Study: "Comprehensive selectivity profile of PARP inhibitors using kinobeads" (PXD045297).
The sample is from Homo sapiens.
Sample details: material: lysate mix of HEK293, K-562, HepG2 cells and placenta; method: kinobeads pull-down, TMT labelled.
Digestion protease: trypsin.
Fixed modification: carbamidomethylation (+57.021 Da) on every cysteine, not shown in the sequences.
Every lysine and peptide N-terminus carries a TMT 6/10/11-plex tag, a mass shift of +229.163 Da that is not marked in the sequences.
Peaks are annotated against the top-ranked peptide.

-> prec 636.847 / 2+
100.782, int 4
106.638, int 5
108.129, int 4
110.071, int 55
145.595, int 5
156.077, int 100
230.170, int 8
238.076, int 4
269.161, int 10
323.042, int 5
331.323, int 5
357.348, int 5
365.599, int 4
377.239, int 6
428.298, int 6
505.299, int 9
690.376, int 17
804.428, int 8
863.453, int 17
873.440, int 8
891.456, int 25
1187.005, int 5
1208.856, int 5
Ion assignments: [(156.077, "y1"), (110.071, "Imm-H"), (891.456, "b6"), (690.376, "b4"), (863.453, "a6"), (269.161, "y2"), (505.299, "b2"), (804.428, "b5"), (230.170, "whole tag"), (873.440, "b6-H2O"), (377.239, "b1")]
Assignment: FQGQNSLLH [very strong, 99%]
Modifications: only the fixed ones
Theoretical neutral mass: 1271.6825 Da
Species: Homo sapiens
Measured neutral mass: 1271.679 Da
Residues whose order the peaks leave open: G3-Q4